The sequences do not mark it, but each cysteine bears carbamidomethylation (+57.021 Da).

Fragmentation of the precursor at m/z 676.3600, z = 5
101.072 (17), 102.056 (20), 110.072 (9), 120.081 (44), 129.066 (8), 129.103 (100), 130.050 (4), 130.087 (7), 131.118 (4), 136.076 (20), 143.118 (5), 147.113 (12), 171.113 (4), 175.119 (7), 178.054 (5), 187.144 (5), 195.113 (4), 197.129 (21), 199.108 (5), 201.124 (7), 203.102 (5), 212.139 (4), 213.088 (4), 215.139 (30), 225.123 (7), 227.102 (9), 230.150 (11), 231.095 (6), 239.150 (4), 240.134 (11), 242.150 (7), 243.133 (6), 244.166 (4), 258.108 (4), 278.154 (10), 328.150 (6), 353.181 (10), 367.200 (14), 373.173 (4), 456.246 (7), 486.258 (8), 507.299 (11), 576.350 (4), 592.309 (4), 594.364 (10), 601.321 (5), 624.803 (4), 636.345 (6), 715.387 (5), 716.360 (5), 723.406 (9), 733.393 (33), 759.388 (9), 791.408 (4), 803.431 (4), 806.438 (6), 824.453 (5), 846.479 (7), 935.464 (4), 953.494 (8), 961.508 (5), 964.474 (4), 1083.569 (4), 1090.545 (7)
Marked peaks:
147.113  y1
278.154  y2
507.299  y4
636.345  y5
733.393  y6
367.200  y6++
846.479  y7
961.508  y8
1090.545  y9
243.133  b2
486.258  b8++
129.103  y1-H2O
130.087  y1-NH3
195.113  y3-NH3++
715.387  y6-H2O
716.360  y6-NH3
601.321  y10-NH3++
225.123  b2-H2O
353.181  b3-H2O
594.364  b5-H2O
723.406  b6-H2O
824.453  b7-H2O
953.494  b8-H2O
102.056  a1
215.139  a2
199.108  internal PE-CO
212.139  internal TK-H2O
227.102  internal PE
230.150  internal TK
242.150  internal IQ
258.108  internal QE
328.150  internal PET
373.173  internal KED
456.246  internal PETK
101.072  imm Q
120.081  imm F
Shortlist:
- EIQKLETELQEATKEFQIKEDIPETKMK via the M+1 peak (probable, 90%)
Elemental formula: C148H246N36O51S
Calculated monoisotopic mass: 3375.7483 Da
Share of listed intensity explained: 72%
Protein: N-myc-interactor (NMI, Q13287)
Residues: 43-70
Organism: Homo sapiens
Observed mass: 3376.764 Da (M+1 peak)

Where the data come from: The origin of the sample is Homo sapiens. Protease used: trypsin. Fragmentation was carried out by HCD.